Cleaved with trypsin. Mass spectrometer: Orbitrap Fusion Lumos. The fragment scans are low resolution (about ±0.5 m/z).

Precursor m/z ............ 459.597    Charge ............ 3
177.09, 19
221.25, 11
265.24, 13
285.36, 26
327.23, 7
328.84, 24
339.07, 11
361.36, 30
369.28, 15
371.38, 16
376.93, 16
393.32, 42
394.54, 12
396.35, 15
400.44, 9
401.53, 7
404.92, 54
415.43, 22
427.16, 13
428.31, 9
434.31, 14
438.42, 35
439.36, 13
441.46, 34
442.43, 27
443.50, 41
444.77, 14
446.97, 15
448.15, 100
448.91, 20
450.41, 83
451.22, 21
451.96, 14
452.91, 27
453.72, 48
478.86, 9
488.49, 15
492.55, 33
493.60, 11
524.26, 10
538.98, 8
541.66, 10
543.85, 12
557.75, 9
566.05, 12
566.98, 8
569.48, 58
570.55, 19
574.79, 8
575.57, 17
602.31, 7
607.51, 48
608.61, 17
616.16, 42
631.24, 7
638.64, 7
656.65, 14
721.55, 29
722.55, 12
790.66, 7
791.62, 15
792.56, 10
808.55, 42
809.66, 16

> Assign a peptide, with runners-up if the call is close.
KLDVLSNDVFVK
Chance of being right: 0.99
Other candidates: none close

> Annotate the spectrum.
b5²⁺ at 285.36, b6²⁺ at 328.84, y6²⁺ at 361.36, y3 at 393.32, y7²⁺ at 404.92, b4-H2O at 438.42, b8²⁺ at 443.50, parent-H2O³⁺ at 453.72, y4 at 492.55, y4 13C at 493.60, b5 at 569.48, b5 13C at 570.55, y5 at 607.51, y5 13C at 608.61, b11²⁺ at 616.16, b6-H2O at 638.64, y6 at 721.55, y6 13C at 722.55, y7-H2O at 790.66, y7 at 808.55, y7 13C at 809.66

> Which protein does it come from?
Fructose-1,6-bisphosphatase, cytosolic (SELMODRAFT_270139, D8TFK8), residues 75 to 86; it is shared, with other genes numbering 2.

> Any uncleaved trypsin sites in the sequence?
1, C-terminal to K1.

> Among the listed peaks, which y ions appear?
y3, y4, y5, y6 and y7.

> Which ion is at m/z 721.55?
Peak at m/z 721.55, assigned y6: the last 6 residues (NDVFVK), charge 1+.